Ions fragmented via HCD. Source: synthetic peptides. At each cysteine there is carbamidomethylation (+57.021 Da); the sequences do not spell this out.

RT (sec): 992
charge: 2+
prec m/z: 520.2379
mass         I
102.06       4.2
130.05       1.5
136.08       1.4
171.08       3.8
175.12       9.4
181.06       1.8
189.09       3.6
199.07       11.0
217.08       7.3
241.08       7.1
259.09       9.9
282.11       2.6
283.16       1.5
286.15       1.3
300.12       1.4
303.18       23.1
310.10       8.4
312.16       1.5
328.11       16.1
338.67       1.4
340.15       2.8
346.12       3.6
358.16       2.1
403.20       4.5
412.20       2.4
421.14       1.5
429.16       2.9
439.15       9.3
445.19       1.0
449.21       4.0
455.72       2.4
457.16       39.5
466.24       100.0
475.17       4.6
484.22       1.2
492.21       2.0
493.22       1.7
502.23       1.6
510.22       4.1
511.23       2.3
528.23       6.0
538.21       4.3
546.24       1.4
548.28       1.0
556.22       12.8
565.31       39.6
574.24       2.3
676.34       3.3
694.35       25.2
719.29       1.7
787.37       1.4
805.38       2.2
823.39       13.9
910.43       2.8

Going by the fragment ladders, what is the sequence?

The uncharged mass of the precursor at m/z 520.2379 (2+) is 1038.461 Da.

y series | from C-terminus | start H2O + H+ (19.018):
y1 175.12: +156.10 = R
y2 303.18: +128.06 = Q
y3 466.24: +163.06 = Y
y4 565.31: +99.07 = V
y5 694.35: +129.04 = E
y6 823.39: +129.04 = E
y7 910.43: +87.04 = S
Final y -> MH+: 129.04 = E

Start at 1.007 (a proton) and follow the b series from the N-terminus:
b2 217.08: +216.07 = possibly D + T, or E + S
b3 346.12: +129.04 = E
b4 475.17: +129.05 = E
b5 574.24: +99.07 = V
Final b -> MH+ less water: 447.22 = a gap, left open

Answer: the peptide is ESEEVYQR, with calculated mass 1038.462 Da.

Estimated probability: 99%
Assignments:
102.06  a(1)
136.08  Imm-Y
175.12  y(1)
189.09  a(2)
199.07  b(2)-18
217.08  b(2)
241.08  internal EE-18
259.09  internal EE
283.16  y(4)^2
286.15  y(2)-17
303.18  y(2)
328.11  b(3)-18
338.67  y(5)-18^2
340.15  internal EEV-18
346.12  b(3)
358.16  internal EEV
403.20  y(6)-18^2
412.20  y(6)^2
445.19  internal SEEV
449.21  y(3)-17
455.72  y(7)^2
457.16  b(4)-18
466.24  y(3)
475.17  b(4)
511.23  prec-18^2
546.24  a(5)
548.28  y(4)-17
556.22  b(5)-18
565.31  y(4)
574.24  b(5)
676.34  y(5)-18
694.35  y(5)
719.29  b(6)-18
805.38  y(6)-18
823.39  y(6)
910.43  y(7)